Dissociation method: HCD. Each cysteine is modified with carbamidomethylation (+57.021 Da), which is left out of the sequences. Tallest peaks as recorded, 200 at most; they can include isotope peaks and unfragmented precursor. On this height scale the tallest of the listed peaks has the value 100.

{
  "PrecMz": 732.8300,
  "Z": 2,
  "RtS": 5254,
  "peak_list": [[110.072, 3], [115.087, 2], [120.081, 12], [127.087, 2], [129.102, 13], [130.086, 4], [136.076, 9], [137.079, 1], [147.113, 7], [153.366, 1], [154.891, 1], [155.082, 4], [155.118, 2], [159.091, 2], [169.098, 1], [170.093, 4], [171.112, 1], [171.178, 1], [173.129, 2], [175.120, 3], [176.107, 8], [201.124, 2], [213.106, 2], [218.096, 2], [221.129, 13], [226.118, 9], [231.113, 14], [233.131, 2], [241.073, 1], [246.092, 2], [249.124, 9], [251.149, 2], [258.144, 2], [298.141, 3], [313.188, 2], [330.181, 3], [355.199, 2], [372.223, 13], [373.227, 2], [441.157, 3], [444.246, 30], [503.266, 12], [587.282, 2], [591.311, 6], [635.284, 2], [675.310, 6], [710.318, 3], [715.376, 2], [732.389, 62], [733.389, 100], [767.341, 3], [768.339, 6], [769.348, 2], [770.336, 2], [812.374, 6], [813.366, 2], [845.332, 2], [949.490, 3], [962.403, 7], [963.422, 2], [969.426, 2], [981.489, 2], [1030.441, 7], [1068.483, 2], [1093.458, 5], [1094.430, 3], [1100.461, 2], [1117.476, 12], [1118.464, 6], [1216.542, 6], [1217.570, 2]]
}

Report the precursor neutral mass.
1463.645 Da, calculated as (m/z − 1.00728) × 2.

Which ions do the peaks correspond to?
147.113 y1 | 372.223 y3 | 503.266 y4 | 675.310 y6 | 812.374 y7 | 1030.441 y9 | 1117.476 y10 | 1216.542 y11 | 249.124 b2 | 962.403 b9 | 1093.458 b10 | 129.102 y1-H2O | 130.086 y1-NH3 | 258.144 y2-NH3 | 355.199 y3-NH3 | 1100.461 y10-NH3 | 231.113 b2-H2O | 330.181 b3-H2O | 635.284 b6-H2O | 221.129 a2 | 173.129 int. TV-CO | 201.124 int. TV | 226.118 int. PQ | 441.157 int. MHGD | 110.072 imm. H | 120.081 imm. F | 373.227 y3+i

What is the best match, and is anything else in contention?
FTVSSMHGDMPQK (confidence 0.90)